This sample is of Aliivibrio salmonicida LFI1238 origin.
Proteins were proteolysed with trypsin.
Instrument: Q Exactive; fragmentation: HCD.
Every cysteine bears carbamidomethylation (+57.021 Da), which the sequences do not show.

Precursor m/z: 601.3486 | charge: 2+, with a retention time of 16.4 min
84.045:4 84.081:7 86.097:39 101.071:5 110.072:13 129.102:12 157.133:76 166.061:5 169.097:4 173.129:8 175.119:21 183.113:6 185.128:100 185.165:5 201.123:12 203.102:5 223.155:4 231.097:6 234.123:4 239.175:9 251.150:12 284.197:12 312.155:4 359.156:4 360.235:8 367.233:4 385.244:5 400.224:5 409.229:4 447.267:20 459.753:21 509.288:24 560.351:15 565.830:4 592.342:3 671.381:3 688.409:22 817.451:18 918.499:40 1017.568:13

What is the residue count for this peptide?
Residues: 11.

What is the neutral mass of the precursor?
(m/z − 1.00728) × 2 = 1200.683 Da.

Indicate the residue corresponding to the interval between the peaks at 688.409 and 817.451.
Gap: 129.042 | Match: glutamate (E) | Residue mass: 129.043

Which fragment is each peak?
185.128: b2
157.133: a2
918.499: y8
86.097: Imm-L/I
509.288: y9++
688.409: y6
175.119: y1
459.753: y8++
447.267: y4
817.451: y7
560.351: y5
1017.568: y9
201.123: int. VT
284.197: b3
360.235: y3
173.129: int. VT-CO
84.081: Imm-K-NH3
231.097: int. TE
183.113: int. VT-H2O
385.244: b4
400.224: y7-H2O++
203.102: int. TE-CO
101.071: Imm-Q
565.830: y10++
367.233: b4-H2O
409.229: y7++
84.045: Imm-E-H2O
359.156: int. TEQ
592.342: parent-H2O++
671.381: y6-NH3

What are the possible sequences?
ALVTEQLSGKR (prob. 99%)

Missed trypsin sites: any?
Missed cleavage count: 1; located after K10.